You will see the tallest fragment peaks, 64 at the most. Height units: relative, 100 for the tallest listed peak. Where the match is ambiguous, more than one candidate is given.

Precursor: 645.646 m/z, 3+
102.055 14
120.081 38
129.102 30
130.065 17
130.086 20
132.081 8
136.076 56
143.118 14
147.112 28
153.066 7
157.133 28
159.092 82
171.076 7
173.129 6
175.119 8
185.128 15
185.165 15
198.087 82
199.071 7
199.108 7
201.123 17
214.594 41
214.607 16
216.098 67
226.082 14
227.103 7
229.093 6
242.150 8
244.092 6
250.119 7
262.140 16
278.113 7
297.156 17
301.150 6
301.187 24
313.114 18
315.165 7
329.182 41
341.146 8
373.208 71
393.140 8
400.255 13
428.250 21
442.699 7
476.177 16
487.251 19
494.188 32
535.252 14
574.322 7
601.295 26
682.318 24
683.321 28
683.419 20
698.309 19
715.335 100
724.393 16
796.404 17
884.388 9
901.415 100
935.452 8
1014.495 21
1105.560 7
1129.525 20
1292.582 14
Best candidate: GSALVTNYDIWNNNPEK, 0.99
Modifications: none | Formula: C85H127N23O29 | Matched intensity: 73% | Bond coverage: 12 of 16 | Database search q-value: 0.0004 | Measured neutral mass: 1933.916 Da | Residues whose order the peaks leave open: G1-A3, T6-N7, P15-E16
Peak identities:
* 147.11 = y1
* 373.21 = y3
* 487.25 = y4
* 601.30 = y5
* 301.15 = y5++
* 715.34 = y6
* 901.42 = y7
* 1014.50 = y8
* 1129.53 = y9
* 1292.58 = y10
* 216.10 = b3
* 329.18 = b4
* 428.25 = b5
* 129.10 = y1-H2O
* 130.09 = y1-NH3
* 698.31 = y6-NH3
* 884.39 = y7-NH3
* 442.70 = y7-NH3++
* 198.09 = b3-H2O
* 301.19 = a4
* 400.26 = a5
* 157.13 = int(AL-CO)
* 173.13 = int(VT-CO)
* 185.13 = int(AL)
* 199.11 = int(PE-CO)
* 201.12 = int(VT)
* 227.10 = int(PE)
* 229.09 = int(NN)
* 250.12 = int(NY-CO)
* 278.11 = int(NY)
* 297.16 = int(VTN-H2O)
* 315.17 = int(VTN)
* 341.15 = int(NPE)
* 393.14 = int(NYD)
* 494.19 = int(TNYD)
* 102.06 = imm E
* 136.08 = imm Y
* 159.09 = imm W

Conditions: Experimental condition: organism: microbial mat metagenome (Epsilon- and Gammaproteobacteria); material: filamentous microbial biofilm; setting: shallow-water marine gas vent, about 3 m depth; extract: total protein, Laemmli buffer and urea, in-gel trypsin digest; method: label-free nanoLC-MS/MS, C18, Q Exactive HF, data-dependent acquisition. Digested with trypsin.